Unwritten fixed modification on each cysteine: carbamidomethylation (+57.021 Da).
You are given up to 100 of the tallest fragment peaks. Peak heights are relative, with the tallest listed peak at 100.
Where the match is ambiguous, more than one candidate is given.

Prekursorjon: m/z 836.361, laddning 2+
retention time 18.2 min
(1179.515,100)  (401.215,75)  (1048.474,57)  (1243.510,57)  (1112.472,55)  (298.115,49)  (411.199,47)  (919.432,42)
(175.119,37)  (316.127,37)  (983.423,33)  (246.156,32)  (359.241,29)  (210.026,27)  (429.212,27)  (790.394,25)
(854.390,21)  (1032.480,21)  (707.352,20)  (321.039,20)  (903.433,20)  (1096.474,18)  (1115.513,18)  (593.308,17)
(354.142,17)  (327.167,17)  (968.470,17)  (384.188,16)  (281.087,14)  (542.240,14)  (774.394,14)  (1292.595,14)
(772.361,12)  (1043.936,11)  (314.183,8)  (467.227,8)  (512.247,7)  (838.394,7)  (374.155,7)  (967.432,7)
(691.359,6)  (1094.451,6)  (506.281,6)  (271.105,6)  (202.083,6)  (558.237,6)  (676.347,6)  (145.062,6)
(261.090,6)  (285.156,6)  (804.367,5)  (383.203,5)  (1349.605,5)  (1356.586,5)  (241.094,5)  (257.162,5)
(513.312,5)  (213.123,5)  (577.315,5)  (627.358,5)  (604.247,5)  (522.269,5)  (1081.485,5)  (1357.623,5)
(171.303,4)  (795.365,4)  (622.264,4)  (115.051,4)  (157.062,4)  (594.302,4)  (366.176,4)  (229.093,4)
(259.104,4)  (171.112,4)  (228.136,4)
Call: SGGGGLMEEM[Oxidation]NAM[Dioxidation]LAR
Probability: 90%
Modifications: oxidation on M10 and dioxidation on M13 | Formula: C64H110N20O26S3 | Share of listed intensity explained: 67% | Bonds covered: 14 of 15 | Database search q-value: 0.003 | Protein match: Vasodilator-stimulated phosphoprotein (VASP, P50552) | Location: 258-273 | Organism: Homo sapiens | Precursor neutral mass: 1670.707 Da
Peak annotations: 115.051 = internal GG; 145.062 = b2; 171.112 = internal GL; 175.119 = y1; 202.083 = b3; 228.136 = internal GGL; 229.093 = internal GGGG; 241.094 = b4-H2O; 246.156 = y2; 259.104 = b4; 261.090 = internal ME; 285.156 = internal GGGL; 298.115 = b5-H2O; 316.127 = b5; 359.241 = y3; 401.215 = a6; 411.199 = b6-H2O; 429.212 = b6; 522.269 = y4; 542.240 = b7-H2O; 593.308 = y5; 622.264 = y10++; 707.352 = y6; 804.367 = precursor-CH4SO++; 854.390 = y7; 919.432 = y8-CH4SO; 983.423 = y8; 1048.474 = y9-CH4SO; 1094.451 = y9-H2O; 1112.472 = y9; 1179.515 = y10-CH4SO; 1243.510 = y10; 1292.595 = y11-CH4SO; 1356.586 = y11

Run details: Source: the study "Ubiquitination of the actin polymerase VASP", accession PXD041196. Material from Homo sapiens was analysed. The study maps ubiquitination sites on the actin polymerase VASP. Myc-tagged human VASP was expressed in HEK293 cells treated with the proteasome inhibitor MG-132, immunoprecipitated, gel-purified and digested with ArgC or trypsin to identify ubiquitinated lysines. Sample conditions: strain: HEK293; material: immunoprecipitated Myc-VASP gel band; genotype: overexpression of Myc-tagged human VASP; treatment: MG-132; dose: 10 µM; time: 1 h; extract: Myc immunoprecipitation. Protein cleavage by trypsin. Setup: Q Exactive HF, HCD.